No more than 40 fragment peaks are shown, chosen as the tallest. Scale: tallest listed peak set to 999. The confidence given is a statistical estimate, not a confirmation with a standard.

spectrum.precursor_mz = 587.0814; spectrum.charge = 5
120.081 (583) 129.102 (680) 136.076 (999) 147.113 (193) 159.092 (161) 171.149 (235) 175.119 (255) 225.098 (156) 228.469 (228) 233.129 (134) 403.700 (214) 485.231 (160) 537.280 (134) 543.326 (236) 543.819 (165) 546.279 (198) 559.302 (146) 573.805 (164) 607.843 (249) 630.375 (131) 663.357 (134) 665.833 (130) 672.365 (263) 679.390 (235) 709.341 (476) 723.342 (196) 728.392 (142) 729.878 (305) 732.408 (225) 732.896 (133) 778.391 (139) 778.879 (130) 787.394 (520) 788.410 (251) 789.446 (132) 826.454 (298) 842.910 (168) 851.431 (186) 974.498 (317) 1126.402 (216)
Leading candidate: ASHHIYPYSSSQDDEEWLRPVMRK (almost certain, 99%)
PTMs: none
Chemical formula: C129H191N37O40S
Calculated monoisotopic mass: 2930.3770 Da
Precursor mass error: -2.2 ppm
Matched intensity: 57%
Protein: SWI/SNF complex subunit SMARCC1 (SMARCC1, Q92922)
Location: 202-225
Protein's organism: Homo sapiens
Neutral mass: 2930.371 Da
Annotated peaks:
147.113,y1
630.375,y5
543.326,y8^2+
607.843,y9^2+
672.365,y10^2+
729.878,y11^2+
787.394,y12^2+
851.431,y13^2+
546.279,b5
709.341,b6
403.700,b7^2+
485.231,b8^2+
129.102,y1-H2O
663.357,y10-H2O^2+
778.391,y12-H2O^2+
778.879,y12-NH3^2+
842.910,y13-NH3^2+
225.098,int. SH
136.076,imm(Y)
159.092,imm(W)

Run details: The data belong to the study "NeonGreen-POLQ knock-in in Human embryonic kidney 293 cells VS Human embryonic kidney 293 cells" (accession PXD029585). Organism: Homo sapiens. Experimental condition: strain: HEK-293T; material: nuclear extract; extract: mNeonGreen-Trap immunoprecipitation. The peptides come from proteins digested with trypsin. Acquisition: HCD on Orbitrap Exploris 480.